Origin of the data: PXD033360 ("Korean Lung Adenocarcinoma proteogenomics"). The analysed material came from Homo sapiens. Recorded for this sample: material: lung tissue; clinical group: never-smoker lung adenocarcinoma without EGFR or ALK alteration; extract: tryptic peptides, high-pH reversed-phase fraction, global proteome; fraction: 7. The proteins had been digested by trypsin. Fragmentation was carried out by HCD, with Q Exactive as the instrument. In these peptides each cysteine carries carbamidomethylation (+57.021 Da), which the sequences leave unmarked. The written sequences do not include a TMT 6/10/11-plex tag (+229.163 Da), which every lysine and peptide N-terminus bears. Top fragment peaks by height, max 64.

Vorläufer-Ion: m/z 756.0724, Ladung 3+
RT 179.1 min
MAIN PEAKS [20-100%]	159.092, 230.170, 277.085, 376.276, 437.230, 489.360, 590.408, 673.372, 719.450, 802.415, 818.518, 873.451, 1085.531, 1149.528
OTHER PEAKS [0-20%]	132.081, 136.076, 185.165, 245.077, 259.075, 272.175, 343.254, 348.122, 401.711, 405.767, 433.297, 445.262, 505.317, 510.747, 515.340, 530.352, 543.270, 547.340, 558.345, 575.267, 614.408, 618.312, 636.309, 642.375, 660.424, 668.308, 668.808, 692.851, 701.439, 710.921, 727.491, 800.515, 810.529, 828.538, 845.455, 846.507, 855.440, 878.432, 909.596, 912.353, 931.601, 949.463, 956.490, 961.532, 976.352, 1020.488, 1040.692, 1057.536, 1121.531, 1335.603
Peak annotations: {"159.092": "immonium W", "230.170": "cleaved tag", "245.077": "int(DE)", "259.075": "int(M[Oxidation]E-H2O)", "277.085": "int(M[Oxidation]E)", "348.122": "int(EAM[Oxidation])", "376.276": "y1", "445.262": "b3", "489.360": "y2", "530.352": "a4", "558.345": "b4", "590.408": "y3", "673.372": "b5", "701.439": "y4-H2O", "719.450": "y4", "800.515": "y5-H2O", "802.415": "b6", "818.518": "y5", "845.455": "a7", "855.440": "b7-H2O", "873.451": "b7", "931.601": "y6", "956.490": "b8-CH4SO", "1020.488": "b8", "1085.531": "b9-CH4SO", "1121.531": "a9", "1149.528": "b9", "1335.603": "b10"}
Top hit: GTGLDEAM[Oxidation]EWLVETLK
Confidence: near certain
Precursor mass error: -0.6 ppm
Species: Homo sapiens